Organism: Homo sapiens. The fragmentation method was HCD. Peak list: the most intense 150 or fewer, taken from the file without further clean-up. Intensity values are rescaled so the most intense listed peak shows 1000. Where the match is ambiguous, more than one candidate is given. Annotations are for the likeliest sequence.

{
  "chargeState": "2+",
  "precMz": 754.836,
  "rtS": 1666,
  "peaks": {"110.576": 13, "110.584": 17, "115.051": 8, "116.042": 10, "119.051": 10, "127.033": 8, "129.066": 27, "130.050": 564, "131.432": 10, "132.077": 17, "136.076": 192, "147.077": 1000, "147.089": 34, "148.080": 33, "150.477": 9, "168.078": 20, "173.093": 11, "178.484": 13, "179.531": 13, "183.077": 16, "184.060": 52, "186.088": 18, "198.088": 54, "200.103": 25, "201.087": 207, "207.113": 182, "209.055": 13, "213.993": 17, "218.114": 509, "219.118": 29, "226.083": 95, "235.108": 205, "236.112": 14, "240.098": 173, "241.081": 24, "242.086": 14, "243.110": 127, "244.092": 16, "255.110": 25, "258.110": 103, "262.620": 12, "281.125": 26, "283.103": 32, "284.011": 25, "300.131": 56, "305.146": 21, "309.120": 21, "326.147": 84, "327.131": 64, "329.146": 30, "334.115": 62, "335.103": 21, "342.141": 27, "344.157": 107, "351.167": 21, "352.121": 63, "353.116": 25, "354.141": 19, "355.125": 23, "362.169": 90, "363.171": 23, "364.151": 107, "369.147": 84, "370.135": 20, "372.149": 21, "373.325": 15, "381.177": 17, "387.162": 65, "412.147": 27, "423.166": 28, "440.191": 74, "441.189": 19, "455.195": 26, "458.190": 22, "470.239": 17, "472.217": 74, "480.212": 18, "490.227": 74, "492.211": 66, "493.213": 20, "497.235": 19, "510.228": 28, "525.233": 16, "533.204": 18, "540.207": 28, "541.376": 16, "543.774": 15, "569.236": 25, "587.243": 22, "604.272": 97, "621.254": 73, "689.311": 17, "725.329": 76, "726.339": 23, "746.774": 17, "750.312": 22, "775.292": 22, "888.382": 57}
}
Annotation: y1 +Q at 147.08, y2 +A at 218.11, y3 +S at 305.15, y4 +G at 362.17, y5 +Q at 490.23, y6 +N at 604.27, b2 +YA at 235.11, b3 +E at 364.15, b4 +Q at 492.21, b5 +E at 621.25, y1-H2O at 129.07, y1-NH3 at 130.05, y2-H2O at 200.10, y2-NH3 at 201.09, y4-H2O at 344.16, y5-H2O at 472.22, y6-NH3 at 587.24, b7-NH3 at 775.29, b8-NH3 at 888.38, a2 at 207.11, internal-QG at 186.09, internal-EN-H2O at 226.08, internal-EQ-H2O at 240.10, internal-NQ at 243.11, internal-EN at 244.09, internal-EQ at 258.11, internal-NQG at 300.13, internal-AEQ at 329.15, internal-QEN-H2O at 354.14, internal-QEN at 372.15, internal-NQGS at 387.16, internal-AEQE at 458.19, Y immonium at 136.08, y1 M+1 at 148.08, y2 M+1 at 219.12, b2 M+1 at 236.11, y4 M+1 at 363.17, b4 M+1 at 493.21
Ranking:
* YAEQENGINQGSAQ [confident, 99%]
Calculated monoisotopic mass: 1507.6539 Da
Share of listed intensity explained: 74%
Backbone bonds with an ion: 10 of 13
From protein: Ataxin-1 (ATXN1, P54253)
Location: 723-736
Species: Homo sapiens
Residues the ladder does not order: Y1-A2, N6-I8